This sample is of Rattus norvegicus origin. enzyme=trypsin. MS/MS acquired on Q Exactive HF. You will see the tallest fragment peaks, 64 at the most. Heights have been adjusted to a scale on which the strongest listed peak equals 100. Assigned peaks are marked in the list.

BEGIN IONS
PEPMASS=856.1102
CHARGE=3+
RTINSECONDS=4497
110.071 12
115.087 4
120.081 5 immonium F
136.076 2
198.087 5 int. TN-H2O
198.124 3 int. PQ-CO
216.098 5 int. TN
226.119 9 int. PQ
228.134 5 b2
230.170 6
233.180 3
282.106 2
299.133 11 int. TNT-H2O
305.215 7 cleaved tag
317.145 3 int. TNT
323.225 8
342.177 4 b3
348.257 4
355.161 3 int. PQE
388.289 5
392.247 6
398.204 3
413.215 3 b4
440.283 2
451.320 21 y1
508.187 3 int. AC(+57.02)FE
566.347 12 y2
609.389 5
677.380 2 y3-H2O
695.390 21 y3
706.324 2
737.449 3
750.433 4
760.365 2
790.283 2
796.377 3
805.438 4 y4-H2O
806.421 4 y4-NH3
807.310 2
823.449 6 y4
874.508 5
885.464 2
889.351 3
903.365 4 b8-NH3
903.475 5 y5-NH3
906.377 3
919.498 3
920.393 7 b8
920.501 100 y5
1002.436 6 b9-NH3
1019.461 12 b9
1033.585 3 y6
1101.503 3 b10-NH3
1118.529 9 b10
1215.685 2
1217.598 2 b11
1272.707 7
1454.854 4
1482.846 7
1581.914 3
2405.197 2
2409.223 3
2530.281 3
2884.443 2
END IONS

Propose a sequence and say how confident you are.
1. INNAC(+57.02)FEAVVVTNTIPQEDK(+304.21) [99%]

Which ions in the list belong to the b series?
b2, b3, b4, b8, b9, b10 and b11.

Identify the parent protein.
Ribose-phosphate pyrophosphokinase 1 (Prps1, P60892), residues 261 to 280; number of other genes with the same peptide: 1.

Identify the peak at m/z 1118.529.
m/z 1118.529 = b10; the first 10 residues (INNACFEAVV), charge 1+.

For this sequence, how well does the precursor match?
From the calculated m/z, 856.1096, an error of +0.7 ppm follows.